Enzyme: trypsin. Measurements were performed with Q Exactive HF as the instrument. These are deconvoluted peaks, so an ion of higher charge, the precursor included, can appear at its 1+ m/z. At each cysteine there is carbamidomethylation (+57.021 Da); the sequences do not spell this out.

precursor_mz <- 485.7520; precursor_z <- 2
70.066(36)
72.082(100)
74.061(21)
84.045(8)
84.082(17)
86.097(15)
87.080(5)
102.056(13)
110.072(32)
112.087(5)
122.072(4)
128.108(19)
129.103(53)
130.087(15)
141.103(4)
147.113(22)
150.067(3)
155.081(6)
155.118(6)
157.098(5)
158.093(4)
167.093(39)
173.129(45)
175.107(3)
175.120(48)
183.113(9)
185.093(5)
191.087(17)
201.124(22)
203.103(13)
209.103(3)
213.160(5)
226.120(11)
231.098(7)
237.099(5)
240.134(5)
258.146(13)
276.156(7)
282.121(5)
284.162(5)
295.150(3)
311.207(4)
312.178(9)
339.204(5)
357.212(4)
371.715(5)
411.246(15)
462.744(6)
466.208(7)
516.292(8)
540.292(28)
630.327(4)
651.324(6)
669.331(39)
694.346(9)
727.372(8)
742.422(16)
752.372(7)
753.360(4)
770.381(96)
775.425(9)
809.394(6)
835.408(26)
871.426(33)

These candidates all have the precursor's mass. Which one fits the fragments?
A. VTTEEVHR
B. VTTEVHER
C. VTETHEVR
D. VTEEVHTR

VTTEEVHR, labeled A.

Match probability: 99%
Peak annotations: 72.08: immonium V | 74.06: immonium T | 84.05: immonium E-H2O | 102.06: immonium E | 110.07: immonium H | 112.09: immonium R-NH3 | 158.09: y1-NH3 | 173.13: a2 | 175.11: TT-CO internal | 175.12: y1 | 183.11: b2-H2O | 185.09: TT-H2O internal | 201.12: b2 | 203.10: TT internal | 231.10: TE internal | 284.16: b3-H2O | 295.15: y2-NH3 | 312.18: y2 | 411.25: y3 | 540.29: y4 | 651.32: y5-H2O | 669.33: y5 | 752.37: y6-H2O | 753.36: y6-NH3 | 770.38: y6 | 871.43: y7